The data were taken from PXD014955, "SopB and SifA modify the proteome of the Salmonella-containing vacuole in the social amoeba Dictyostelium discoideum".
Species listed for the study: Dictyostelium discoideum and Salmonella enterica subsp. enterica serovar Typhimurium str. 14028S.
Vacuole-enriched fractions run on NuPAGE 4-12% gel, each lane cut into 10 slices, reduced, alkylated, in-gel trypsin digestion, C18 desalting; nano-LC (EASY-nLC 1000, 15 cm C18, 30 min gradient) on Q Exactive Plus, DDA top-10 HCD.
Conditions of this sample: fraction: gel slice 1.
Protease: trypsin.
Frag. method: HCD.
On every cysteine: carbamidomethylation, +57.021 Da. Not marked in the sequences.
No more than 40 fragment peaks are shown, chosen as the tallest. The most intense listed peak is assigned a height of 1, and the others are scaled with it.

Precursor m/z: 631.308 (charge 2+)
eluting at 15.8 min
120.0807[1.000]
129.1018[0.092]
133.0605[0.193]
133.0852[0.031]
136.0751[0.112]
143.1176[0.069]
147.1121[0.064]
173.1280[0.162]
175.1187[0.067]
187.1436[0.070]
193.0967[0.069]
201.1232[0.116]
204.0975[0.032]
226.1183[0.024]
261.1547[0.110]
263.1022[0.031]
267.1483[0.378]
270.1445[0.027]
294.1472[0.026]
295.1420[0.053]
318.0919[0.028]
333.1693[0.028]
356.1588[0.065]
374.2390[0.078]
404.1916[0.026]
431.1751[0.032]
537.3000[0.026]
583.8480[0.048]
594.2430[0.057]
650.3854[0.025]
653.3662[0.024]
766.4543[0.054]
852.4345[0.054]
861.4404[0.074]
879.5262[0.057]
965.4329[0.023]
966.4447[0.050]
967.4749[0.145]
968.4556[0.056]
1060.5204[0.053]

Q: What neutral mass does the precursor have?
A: It comes to 1260.601 Da, via (m/z − 1.00728) × 2.

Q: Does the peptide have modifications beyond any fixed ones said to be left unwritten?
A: The answer is no.

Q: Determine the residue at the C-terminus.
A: K, lysine.

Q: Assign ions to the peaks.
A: 147.11 = y1 | 261.15 = y2 | 374.24 = y3 | 537.30 = y4 | 650.39 = y5 | 852.43 = y7 | 967.47 = y8 | 295.14 = b2 | 129.10 = y1-H2O | 267.15 = a2 | 263.10 = internal-FD | 318.09 = internal-DSD | 431.18 = internal-DSDL | 120.08 = F immonium | 136.08 = Y immonium

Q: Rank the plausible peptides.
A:
1) FFDSDLYLNK (prob. 0.99)